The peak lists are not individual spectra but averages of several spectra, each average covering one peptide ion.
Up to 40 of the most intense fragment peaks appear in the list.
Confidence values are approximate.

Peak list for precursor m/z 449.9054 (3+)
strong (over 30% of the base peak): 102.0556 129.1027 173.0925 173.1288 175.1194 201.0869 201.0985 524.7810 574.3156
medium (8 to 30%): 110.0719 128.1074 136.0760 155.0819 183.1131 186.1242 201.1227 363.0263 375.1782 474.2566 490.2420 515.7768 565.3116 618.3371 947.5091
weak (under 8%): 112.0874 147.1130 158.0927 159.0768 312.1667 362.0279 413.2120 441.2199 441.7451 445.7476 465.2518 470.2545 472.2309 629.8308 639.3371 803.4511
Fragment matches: 175.1194: y1; 490.2420: y3; 618.3371: y4; 803.4511: y6; 445.7476: y7^2; 947.5091: y8; 474.2566: y8^2; 524.7810: y9^2; 574.3156: y10^2; 201.0869: b2; 158.0927: y1-NH3; 375.1782: y2-H2O; 472.2309: y3-H2O; 465.2518: y8-H2O^2; 515.7768: y9-H2O^2; 565.3116: y10-H2O^2; 629.8308: y11-H2O^2; 173.0925: a2; 159.0768: internal TG; 173.1288: internal VT-CO; 183.1131: internal VT-H2O; 186.1242: internal GK; 201.1227: internal VT; 102.0556: imm(E); 112.0874: imm(R-NH3)
Rank 1: AEVTGSGKKPW(+31.99)R
Probability: 0.99
Modified residues: dioxidation on W11
Formula: C58H94N18O19
Calculated mass: 1346.6943 Da
Protein match: Large ribosomal subunit protein uL4 (rplD, P60723)
Residues: 50-61

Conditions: The biological material was derived from Escherichia coli. How were the ions fragmented? By HCD.